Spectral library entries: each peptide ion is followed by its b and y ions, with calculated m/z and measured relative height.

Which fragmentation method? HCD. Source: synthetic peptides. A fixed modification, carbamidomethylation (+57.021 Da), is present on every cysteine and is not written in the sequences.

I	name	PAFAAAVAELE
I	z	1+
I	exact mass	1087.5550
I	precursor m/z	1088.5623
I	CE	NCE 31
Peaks
• [169.10,15] = b2
• [261.14,3] = y2
• [316.17,35] = b3
• [387.20,50] = b4
• [458.24,63] = b5
• [461.22,2] = y4
• [529.28,100] = b6
• [628.35,33] = b7
• [699.38,15] = b8
• [828.43,15] = b9

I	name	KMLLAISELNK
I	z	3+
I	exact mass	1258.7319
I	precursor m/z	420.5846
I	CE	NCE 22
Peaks
• [147.11,3] = y1
• [261.16,8] = y2
• [279.18,2] = b5++
• [295.66,12] = y5++
• [352.20,10] = y6++
• [373.23,6] = b3
• [374.24,16] = y3
• [379.24,3] = b7++
• [444.26,3] = y8++
• [486.31,21] = b4
• [503.28,15] = y4
• [557.35,93] = b5
• [590.31,100] = y5
• [670.43,15] = b6
• [703.40,11] = y6
• [757.46,1] = b7
• [774.44,2] = y7

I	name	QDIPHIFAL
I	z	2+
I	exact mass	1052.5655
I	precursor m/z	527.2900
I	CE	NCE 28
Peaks
• [132.10,100] = y1
• [203.14,68] = y2
• [244.09,45] = b2
• [296.15,9] = b5++
• [349.21,6] = y6++
• [350.21,25] = y3
• [352.69,16] = b6++
• [357.18,19] = b3
• [426.22,21] = b7++
• [461.74,18] = b8++
• [463.29,6] = y4
• [591.29,25] = b5
• [600.35,14] = y5
• [697.40,90] = y6
• [704.37,19] = b6
• [810.49,29] = y7
• [851.44,18] = b7
• [922.48,22] = b8
• [925.51,18] = y8

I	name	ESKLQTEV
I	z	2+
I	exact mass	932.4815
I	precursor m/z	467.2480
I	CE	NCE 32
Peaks
• [118.09,100] = y1
• [217.08,3] = b2
• [247.13,4] = y2
• [345.18,6] = b3
• [348.18,7] = y3
• [408.71,2] = b7++
• [476.24,3] = y4
• [586.32,13] = b5
• [687.37,14] = b6
• [717.41,9] = y6
• [804.45,5] = y7
• [816.41,6] = b7

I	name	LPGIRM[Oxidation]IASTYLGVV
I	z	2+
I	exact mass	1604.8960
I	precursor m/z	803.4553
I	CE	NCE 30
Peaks
• [118.09,4] = y1
• [211.14,6] = b2
• [217.15,34] = y2
• [268.17,4] = b3
• [274.18,8] = y3
• [387.26,13] = y4
• [434.76,4] = b8++
• [478.27,10] = b9++
• [528.80,48] = b10++
• [610.33,100] = b11++
• [666.87,44] = b12++
• [684.39,10] = b6
• [695.38,87] = b13++
• [744.92,10] = b14++
• [797.47,10] = b7
• [868.51,22] = b8
• [955.54,13] = b9
• [1056.59,50] = b10
• [1219.65,61] = b11
• [1332.73,25] = b12
• [1389.76,55] = b13

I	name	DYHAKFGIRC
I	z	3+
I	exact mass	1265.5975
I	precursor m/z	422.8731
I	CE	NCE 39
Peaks
• [179.05,17] = y1
• [335.15,31] = y2
• [390.71,4] = y6++
• [416.16,36] = b3
• [426.23,3] = y7++
• [448.23,17] = y3
• [487.19,5] = b4
• [494.76,7] = y8++
• [505.26,100] = y4
• [652.32,50] = y5
• [780.42,19] = y6
• [851.46,19] = y7

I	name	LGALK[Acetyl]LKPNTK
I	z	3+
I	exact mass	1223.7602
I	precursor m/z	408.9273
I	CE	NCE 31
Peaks
• [147.11,16] = y1
• [171.11,17] = b2
• [242.15,22] = b3
• [248.16,15] = y2
• [355.23,13] = b4
• [362.20,3] = y3
• [435.77,53] = y7++
• [459.26,100] = y4
• [492.32,45] = y8++
• [525.34,12] = b5
• [527.83,20] = y9++
• [556.35,62] = y10++
• [587.35,46] = y5
• [700.44,62] = y6
• [870.54,41] = y7
• [983.62,9] = y8

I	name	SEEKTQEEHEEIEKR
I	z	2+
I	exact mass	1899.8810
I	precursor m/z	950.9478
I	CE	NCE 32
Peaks
• [175.12,83] = y1
• [217.08,38] = b2
• [303.21,100] = y2
• [346.12,33] = b3
• [432.26,52] = y3
• [545.34,43] = y4
• [575.27,34] = b5
• [674.38,24] = y5
• [714.34,32] = y11++
• [778.39,85] = y12++
• [803.43,26] = y6
• [832.37,21] = b7
• [842.91,48] = y13++
• [940.48,90] = y7
• [1069.53,73] = y8
• [1198.57,45] = y9
• [1227.51,26] = b10
• [1326.63,58] = y10
• [1356.56,20] = b11
• [1427.68,92] = y11
• [1598.68,27] = b13

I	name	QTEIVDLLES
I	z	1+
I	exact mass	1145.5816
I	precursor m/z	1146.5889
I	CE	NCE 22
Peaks
• [230.11,2] = b2
• [348.18,1] = y3
• [359.16,6] = b3
• [461.26,1] = y4
• [472.24,20] = b4
• [571.31,36] = b5
• [576.29,4] = y5
• [675.36,11] = y6
• [686.34,38] = b6
• [788.44,6] = y7
• [799.42,89] = b7
• [912.50,100] = b8
• [917.48,3] = y8
• [1041.55,88] = b9

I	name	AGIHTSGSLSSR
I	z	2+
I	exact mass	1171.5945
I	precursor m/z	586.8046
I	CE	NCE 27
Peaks
• [175.12,3] = y1
• [242.15,2] = b3
• [262.15,1] = y2
• [349.18,3] = y3
• [379.21,34] = b4
• [466.23,100] = y9++
• [480.26,19] = b5
• [522.78,10] = y10++
• [551.29,9] = y11++
• [567.29,5] = b6
• [606.32,16] = y6
• [624.31,2] = b7
• [693.35,43] = y7
• [711.34,2] = b8
• [794.40,68] = y8
• [824.43,1] = b9
• [931.46,12] = y9
• [998.49,1] = b11

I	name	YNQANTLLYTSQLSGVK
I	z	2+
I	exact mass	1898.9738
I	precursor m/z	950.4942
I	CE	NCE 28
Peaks
• [147.11,9] = y1
• [278.11,18] = b2
• [303.20,9] = y3
• [390.23,14] = y4
• [406.17,31] = b3
• [477.21,18] = b4
• [503.32,10] = y5
• [591.25,8] = b5
• [631.38,6] = y6
• [692.30,8] = b6
• [718.41,22] = y7
• [805.38,9] = b7
• [811.94,3] = y15++
• [819.46,49] = y8
• [918.47,10] = b8
• [982.52,100] = y9
• [1095.60,91] = y10
• [1208.69,41] = y11
• [1309.74,27] = y12
• [1423.78,35] = y13
• [1494.82,14] = y14

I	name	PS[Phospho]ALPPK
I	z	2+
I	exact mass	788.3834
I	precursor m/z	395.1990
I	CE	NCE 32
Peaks
• [147.11,13] = y1
• [244.17,41] = y2
• [265.06,4] = b2
• [336.10,8] = b3
• [341.22,100] = y3
• [449.18,36] = b4
• [454.30,3] = y4
• [525.34,2] = y5
• [546.23,6] = b5
• [692.34,3] = y6

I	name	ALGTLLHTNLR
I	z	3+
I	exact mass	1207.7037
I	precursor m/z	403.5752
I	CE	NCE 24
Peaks
• [175.12,2] = y1
• [185.13,12] = b2
• [320.68,13] = y5++
• [377.22,11] = y6++
• [402.25,3] = y3
• [433.76,9] = y7++
• [484.29,6] = y8++
• [503.29,15] = y4
• [512.80,100] = y9++
• [569.34,10] = y10++
• [640.35,30] = y5
• [753.44,12] = y6
• [866.52,3] = y7